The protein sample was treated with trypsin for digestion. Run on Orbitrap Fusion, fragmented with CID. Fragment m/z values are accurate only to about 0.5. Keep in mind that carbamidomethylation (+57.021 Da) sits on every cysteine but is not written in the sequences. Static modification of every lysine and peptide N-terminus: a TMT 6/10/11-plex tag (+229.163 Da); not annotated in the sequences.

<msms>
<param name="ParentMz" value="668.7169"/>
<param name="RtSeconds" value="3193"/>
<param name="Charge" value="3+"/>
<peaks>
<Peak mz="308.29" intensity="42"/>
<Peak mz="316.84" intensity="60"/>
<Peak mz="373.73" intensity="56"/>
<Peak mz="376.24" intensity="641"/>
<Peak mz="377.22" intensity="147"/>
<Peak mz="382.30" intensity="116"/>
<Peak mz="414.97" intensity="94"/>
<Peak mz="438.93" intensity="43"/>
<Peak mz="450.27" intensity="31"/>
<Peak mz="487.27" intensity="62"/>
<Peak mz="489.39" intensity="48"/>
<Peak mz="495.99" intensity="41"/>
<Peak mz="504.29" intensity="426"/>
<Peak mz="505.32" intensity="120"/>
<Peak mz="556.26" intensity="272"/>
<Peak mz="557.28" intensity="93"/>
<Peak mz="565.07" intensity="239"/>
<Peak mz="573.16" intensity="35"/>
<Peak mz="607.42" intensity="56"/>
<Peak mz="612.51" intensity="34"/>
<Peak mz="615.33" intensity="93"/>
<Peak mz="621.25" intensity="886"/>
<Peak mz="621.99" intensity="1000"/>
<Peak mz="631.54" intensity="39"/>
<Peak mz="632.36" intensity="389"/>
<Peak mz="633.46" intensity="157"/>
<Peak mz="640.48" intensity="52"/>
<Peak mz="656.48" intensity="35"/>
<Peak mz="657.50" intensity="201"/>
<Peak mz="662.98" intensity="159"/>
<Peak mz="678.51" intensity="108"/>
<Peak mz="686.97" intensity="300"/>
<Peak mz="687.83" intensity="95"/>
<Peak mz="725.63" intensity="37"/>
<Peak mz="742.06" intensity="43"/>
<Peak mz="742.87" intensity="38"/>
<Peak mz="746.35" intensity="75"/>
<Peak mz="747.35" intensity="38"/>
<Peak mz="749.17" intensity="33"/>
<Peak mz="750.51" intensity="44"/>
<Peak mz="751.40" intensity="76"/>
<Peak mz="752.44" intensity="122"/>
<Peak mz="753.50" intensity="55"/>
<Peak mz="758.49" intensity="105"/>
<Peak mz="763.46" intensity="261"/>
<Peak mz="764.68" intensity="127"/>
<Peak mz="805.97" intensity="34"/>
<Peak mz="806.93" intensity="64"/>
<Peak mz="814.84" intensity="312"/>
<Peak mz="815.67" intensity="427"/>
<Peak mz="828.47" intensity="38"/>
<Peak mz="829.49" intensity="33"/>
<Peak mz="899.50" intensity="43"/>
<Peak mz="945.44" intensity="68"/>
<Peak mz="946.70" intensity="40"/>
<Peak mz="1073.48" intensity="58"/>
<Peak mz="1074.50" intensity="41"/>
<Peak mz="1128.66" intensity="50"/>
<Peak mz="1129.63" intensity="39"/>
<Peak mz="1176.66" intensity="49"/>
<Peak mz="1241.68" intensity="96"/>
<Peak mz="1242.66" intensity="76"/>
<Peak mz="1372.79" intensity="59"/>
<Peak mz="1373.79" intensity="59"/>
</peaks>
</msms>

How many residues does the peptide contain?
The peptide has 13 residues.

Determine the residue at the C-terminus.
K (lysine).

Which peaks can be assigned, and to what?
376.24 (y1 +K) | 504.29 (y2 +Q) | 632.36 (y3 +Q) | 316.84 (y3 2+) | 763.46 (y4 +M) | 382.30 (y4 2+) | 495.99 (y6 2+ +NL) | 556.26 (b3 +NVL) | 752.44 (b5 +PV) | 899.50 (b6 +F) | 450.27 (b6 2+) | 1128.66 (b8 +DN) | 565.07 (b8 2+) | 1241.68 (b9 +L) | 621.25 (b9 2+) | 1372.79 (b10 +M) | 686.97 (b10 2+) | 814.84 (b12 2+ +QQ) | 615.33 (y3-NH3) | 746.35 (y4-NH3) | 612.51 (b9-H2O 2+) | 742.06 (b11-H2O 2+) | 805.97 (b12-H2O 2+) | 662.98 (prec-H2O 3+) | 377.22 (y1 iso1) | 505.32 (y2 iso1) | 557.28 (b3 iso1) | 633.46 (y3 iso1) | 747.35 (y4-NH3 iso1) | 753.50 (b5 iso1) | 1129.63 (b8 iso1) | 1242.66 (b9 iso1) | 1373.79 (b10 iso1)

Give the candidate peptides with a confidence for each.
* NVLPVFDNLMQQK (almost certain, 99%)